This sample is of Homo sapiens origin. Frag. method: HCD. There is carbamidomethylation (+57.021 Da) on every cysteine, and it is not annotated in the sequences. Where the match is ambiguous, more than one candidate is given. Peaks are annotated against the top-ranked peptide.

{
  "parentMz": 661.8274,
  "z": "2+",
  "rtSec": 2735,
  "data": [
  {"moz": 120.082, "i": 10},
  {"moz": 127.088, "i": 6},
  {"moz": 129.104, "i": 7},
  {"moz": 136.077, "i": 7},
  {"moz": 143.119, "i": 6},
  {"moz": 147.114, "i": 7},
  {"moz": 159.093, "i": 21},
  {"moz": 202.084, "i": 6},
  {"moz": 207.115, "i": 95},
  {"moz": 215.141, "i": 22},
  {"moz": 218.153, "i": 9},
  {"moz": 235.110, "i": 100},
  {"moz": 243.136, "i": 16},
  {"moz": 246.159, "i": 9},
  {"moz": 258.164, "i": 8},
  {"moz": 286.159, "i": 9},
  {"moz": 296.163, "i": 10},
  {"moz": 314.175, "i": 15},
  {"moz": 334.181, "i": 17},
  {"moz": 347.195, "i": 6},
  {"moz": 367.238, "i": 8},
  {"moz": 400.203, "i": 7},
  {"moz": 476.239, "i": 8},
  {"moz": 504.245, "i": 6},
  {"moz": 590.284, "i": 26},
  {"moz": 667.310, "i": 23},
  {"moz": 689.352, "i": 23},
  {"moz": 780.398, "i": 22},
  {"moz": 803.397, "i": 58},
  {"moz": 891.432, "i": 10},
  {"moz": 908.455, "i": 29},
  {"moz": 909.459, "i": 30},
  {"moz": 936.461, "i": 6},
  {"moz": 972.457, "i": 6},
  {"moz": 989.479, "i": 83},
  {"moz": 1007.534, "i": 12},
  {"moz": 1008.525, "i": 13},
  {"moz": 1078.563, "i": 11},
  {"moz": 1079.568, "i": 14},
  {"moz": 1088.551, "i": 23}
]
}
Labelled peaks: {"Imm-F": 120.082, "y1-H2O+": 129.104, "y1+": 147.114, "Imm-W": 159.093, "a2+": 207.115, "y2+": 218.153, "b2+": 235.110, "int(VW-CO)": 258.164, "int(VW)": 286.159, "b3+": 334.181, "y3+": 347.195, "int(VWN)": 400.203, "y4+": 476.239, "y5+": 590.284, "y6+": 689.352, "y7+": 803.397, "y8-NH3+": 972.457, "y8+": 989.479, "y9+": 1088.551}
Best match: SFVWNVNEEAK (0.99)
Mods: none | Chemical formula: C60H87N15O19 | Precursor error: +7.5 ppm | Species: Homo sapiens | Residues whose order the peaks leave open: S1-F2